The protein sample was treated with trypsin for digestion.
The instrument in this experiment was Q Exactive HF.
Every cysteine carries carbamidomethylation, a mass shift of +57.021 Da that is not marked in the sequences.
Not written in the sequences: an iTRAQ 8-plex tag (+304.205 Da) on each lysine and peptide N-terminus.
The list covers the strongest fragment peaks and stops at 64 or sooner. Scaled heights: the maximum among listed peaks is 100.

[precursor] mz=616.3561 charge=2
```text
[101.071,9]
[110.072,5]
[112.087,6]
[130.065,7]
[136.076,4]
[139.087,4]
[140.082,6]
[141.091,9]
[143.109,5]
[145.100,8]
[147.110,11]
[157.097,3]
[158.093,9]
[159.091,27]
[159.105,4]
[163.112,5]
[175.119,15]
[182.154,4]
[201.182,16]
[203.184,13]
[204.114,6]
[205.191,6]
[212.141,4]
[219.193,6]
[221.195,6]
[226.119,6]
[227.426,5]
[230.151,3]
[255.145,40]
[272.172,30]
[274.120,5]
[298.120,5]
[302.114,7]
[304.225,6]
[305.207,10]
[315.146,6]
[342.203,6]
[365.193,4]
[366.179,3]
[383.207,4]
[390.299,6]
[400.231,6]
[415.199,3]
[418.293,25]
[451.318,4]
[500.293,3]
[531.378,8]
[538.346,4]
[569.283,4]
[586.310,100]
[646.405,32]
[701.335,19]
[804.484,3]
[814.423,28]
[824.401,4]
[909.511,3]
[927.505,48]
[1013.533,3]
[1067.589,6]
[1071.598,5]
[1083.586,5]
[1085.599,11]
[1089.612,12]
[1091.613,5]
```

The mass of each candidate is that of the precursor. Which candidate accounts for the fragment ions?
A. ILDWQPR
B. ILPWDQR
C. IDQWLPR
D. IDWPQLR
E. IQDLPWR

The peptide is ILDWQPR (A). Matched b and y ions by option: 9 for A, 5 for B, 4 for C, 3 for D and 3 for E.

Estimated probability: 99%
Peaks accounted for: 175.119 y1; 272.172 y2; 400.231 y3; 586.310 y4; 701.335 y5; 814.423 y6; 418.293 b1; 531.378 b2; 646.405 b3; 158.093 y1-NH3; 255.145 y2-NH3; 383.207 y3-NH3; 569.283 y4-NH3; 390.299 a1; 226.119 internal QP; 274.120 internal DW-CO; 302.114 internal DW; 315.146 internal WQ; 415.199 internal LDW; 101.071 Imm-Q; 112.087 Imm-R-NH3; 159.091 Imm-W